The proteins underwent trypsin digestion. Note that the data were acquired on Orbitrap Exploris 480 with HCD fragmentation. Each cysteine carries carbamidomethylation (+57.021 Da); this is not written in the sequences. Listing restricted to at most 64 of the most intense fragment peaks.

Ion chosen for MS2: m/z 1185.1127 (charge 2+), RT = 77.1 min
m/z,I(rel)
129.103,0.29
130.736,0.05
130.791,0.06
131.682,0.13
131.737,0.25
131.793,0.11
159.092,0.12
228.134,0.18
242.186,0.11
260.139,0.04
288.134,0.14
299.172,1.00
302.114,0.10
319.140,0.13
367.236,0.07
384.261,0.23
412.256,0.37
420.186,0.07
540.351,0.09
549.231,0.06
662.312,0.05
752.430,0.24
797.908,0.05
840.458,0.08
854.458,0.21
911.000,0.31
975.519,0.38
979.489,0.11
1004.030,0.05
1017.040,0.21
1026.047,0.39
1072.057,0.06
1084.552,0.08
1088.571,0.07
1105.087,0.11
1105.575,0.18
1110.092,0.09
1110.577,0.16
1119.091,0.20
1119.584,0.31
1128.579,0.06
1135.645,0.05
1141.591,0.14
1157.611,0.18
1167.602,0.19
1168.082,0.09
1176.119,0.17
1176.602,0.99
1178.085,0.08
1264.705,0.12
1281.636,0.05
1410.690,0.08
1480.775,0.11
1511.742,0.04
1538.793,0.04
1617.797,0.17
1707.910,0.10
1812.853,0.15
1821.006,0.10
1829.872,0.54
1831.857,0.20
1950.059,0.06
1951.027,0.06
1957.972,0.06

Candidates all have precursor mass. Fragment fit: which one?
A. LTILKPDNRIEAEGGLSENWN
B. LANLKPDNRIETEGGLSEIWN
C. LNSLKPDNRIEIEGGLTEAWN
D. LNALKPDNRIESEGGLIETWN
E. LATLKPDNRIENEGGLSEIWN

Selected: D, LNALKPDNRIESEGGLIETWN. Matching the b and y ions to the spectrum gives 4 for A, 14 for B, 5 for C, 26 for D and 4 for E.

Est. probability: 99%
Ion assignments: [(159.092, "W immonium"), (228.134, "b2"), (242.186, "internal LK"), (260.139, "internal TW-CO"), (288.134, "internal TW"), (299.172, "b3"), (302.114, "y2-NH3"), (319.140, "y2"), (384.261, "a4"), (412.256, "b4"), (420.186, "y3"), (540.351, "b5"), (549.231, "y4"), (662.312, "y5"), (752.430, "b7"), (797.908, "b15^2"), (854.458, "b16^2"), (911.000, "b17^2"), (975.519, "b18^2"), (979.489, "y17^2"), (1017.040, "b19-H2O^2"), (1026.047, "b19^2"), (1110.092, "b20-H2O^2"), (1110.577, "b20-NH3^2"), (1119.091, "b20^2"), (1119.584, "b20^2+i"), (1128.579, "y20^2"), (1135.645, "b10"), (1176.119, "p-H2O^2"), (1176.602, "p-NH3^2"), (1264.705, "b11"), (1480.775, "b13"), (1617.797, "y14"), (1707.910, "b16"), (1812.853, "y16-NH3"), (1821.006, "b17"), (1829.872, "y16"), (1950.059, "b18"), (1957.972, "y17")]